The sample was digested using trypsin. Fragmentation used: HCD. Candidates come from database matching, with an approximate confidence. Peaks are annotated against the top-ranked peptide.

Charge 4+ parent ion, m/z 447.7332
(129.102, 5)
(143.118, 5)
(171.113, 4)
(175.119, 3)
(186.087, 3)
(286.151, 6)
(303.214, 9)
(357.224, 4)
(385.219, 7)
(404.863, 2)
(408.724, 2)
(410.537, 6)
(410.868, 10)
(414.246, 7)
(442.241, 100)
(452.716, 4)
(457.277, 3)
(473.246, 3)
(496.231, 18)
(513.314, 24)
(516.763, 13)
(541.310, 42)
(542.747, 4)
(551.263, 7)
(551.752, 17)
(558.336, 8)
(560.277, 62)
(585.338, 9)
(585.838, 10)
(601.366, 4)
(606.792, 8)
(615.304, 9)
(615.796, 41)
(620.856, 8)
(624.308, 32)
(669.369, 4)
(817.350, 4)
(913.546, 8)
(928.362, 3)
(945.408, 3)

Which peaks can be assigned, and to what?
y2: 303.214
y6(2+): 408.724
y7(2+): 473.246
y8(2+): 516.763
y9(2+): 560.277
y10(2+): 624.308
b2: 286.151
b3: 385.219
b4: 442.241
b5: 541.310
b6: 669.369
y1-H2O: 129.102
y10-H2O(2+): 615.304
y10-NH3(2+): 615.796
a3: 357.224
a4: 414.246
a5: 513.314

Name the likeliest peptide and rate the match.
REVGVQSSERNQDRK - 99%

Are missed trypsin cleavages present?
3 left uncut: after R1, R10 and R14.

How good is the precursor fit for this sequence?
Error +0.2 ppm vs. calculated m/z 447.7331.